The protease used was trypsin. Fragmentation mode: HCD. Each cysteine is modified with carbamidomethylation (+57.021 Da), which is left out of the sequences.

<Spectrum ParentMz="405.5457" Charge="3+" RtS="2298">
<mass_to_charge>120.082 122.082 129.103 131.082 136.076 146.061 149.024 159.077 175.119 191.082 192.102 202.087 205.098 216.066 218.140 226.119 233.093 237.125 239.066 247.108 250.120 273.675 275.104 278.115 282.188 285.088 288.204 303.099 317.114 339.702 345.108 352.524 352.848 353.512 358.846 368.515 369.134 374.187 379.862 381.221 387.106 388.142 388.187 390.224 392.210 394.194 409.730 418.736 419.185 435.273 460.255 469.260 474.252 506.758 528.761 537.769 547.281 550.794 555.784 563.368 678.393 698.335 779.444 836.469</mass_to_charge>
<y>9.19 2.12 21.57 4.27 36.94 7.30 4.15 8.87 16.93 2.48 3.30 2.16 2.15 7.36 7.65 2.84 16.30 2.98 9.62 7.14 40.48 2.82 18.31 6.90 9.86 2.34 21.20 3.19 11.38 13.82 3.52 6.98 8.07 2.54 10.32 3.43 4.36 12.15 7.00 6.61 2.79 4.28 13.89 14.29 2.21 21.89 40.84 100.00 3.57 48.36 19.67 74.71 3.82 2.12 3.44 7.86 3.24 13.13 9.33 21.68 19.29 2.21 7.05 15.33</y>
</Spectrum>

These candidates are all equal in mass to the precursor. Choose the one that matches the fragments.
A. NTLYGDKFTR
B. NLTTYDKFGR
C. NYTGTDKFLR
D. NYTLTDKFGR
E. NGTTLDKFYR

It is C, NYTGTDKFLR. Totals of matched b and y ions: 2 for A, 2 for B, 15 for C, 6 for D and 2 for E.

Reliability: 99%
Matched peaks:
120.082,immonium F
131.082,internal TG-CO
136.076,immonium Y
159.077,internal TG
175.119,y1
218.140,y3++
250.120,a2
273.675,y4-NH3++
278.115,b2
282.188,y4++
288.204,y2
339.702,y5++
381.221,y6-H2O++
390.224,y6++
409.730,y7-H2O++
418.736,y7++
435.273,y3
460.255,y8-H2O++
469.260,y8++
550.794,y9++
563.368,y4
678.393,y5
779.444,y6
836.469,y7